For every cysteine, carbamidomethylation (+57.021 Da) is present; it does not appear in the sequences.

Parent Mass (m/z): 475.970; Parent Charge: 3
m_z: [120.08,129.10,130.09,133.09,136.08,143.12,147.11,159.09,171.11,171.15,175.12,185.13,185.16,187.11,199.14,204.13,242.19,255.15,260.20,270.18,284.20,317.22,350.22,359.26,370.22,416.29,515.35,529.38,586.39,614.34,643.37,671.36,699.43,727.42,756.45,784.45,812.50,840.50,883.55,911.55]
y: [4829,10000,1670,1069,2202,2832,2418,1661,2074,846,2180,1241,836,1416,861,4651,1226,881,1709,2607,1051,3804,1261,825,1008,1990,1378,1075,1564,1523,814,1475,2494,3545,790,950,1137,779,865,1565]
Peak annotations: nothing assigned
Putative peptide: unknown
Measured neutral mass: 1424.888 Da

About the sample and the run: The peptides come from proteins digested with trypsin. The mass spectrometer used was Q Exactive HF, with HCD as the fragmentation method.